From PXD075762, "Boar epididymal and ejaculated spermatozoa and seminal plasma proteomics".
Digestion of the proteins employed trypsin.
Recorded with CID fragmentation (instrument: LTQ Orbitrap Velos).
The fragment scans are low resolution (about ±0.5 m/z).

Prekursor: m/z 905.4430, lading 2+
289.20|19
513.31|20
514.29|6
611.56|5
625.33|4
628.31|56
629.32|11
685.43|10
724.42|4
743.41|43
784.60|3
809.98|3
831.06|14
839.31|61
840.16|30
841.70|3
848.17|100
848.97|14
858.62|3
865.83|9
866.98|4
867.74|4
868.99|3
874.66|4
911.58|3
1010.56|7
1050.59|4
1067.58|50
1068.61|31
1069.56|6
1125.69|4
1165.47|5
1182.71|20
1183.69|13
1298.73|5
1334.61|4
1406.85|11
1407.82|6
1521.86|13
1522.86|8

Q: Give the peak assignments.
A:
289.20	y2+
513.31	b4+
514.29	b4+ isotope
628.31	y5+
629.32	y5+ isotope
685.43	y6+
743.41	b6+
784.60	y7+
848.17	y15++
1050.59	y10-NH3+
1067.58	y10+
1068.61	y10+ isotope
1125.69	b10+
1182.71	y11+ or b11+
1406.85	b13+
1407.82	b13+ isotope
1521.86	b14+
1522.86	b14+ isotope

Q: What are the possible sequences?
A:
- DQRIDDVAIVGHSDNR [99%]

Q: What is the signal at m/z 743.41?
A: The peak at m/z 743.41 comes from b6+, that is, the first 6 residues (DQRIDD), charge 1+.

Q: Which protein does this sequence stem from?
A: Profilin (PFN3, K4IWU4), residues 14 to 29.

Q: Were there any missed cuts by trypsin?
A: The sequence shows 1: after R3.

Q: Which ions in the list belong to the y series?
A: y2, y5, y6, y7, y10 and y15.